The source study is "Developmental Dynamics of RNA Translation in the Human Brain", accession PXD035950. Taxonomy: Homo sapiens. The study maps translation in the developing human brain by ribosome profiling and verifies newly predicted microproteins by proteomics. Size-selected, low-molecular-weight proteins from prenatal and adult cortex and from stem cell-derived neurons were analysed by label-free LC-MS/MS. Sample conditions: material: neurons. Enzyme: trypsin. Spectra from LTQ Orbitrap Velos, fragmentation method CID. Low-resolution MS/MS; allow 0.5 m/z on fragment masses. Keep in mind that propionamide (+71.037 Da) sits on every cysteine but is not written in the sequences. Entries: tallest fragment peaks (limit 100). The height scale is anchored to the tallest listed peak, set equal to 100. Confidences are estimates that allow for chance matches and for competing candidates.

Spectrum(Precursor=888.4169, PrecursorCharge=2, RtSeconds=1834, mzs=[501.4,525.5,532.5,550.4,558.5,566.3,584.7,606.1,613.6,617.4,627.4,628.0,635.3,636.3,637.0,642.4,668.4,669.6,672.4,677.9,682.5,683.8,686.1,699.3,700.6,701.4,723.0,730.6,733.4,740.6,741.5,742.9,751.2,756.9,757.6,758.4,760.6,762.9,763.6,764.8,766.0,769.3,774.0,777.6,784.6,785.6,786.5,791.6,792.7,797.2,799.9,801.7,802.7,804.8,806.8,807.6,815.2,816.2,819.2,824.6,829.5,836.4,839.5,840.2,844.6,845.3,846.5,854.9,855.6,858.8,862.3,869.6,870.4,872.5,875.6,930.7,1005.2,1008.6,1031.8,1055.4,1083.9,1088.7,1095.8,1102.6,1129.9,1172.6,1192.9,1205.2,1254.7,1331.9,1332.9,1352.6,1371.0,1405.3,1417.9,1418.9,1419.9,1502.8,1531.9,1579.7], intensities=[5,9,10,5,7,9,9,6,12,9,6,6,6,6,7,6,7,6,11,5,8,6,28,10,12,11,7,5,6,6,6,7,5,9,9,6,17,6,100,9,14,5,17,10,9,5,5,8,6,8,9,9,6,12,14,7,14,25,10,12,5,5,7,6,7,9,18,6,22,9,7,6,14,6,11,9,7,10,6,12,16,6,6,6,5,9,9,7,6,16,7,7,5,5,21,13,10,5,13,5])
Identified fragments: y8 at 846.5, y12 at 1192.9, y14 at 1417.9, b5 at 584.7, b6 at 699.3, b7 at 786.5, b9 at 930.7, b11 at 1088.7, b13 at 1331.9, y8-NH3 at 829.5, b6-NH3 at 682.5, a15 at 1502.8, b13 iso1 at 1332.9, y14 iso1 at 1418.9
Candidates, best first:
1. VMKPQDSGSSANEQAVQ [99%]
Modifications: none; Chemical formula: C71H118N22O29S; Error: +2.1 ppm; Bond coverage: 7 of 16; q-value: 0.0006; Protein match: Elongin-B (ELOB, Q15370); Cleavage: one end was not made by the enzyme; Residues the ladder does not order: V1-K3, P4-Q5, G8-S9, S10-A11, N12-E13, Q14-Q17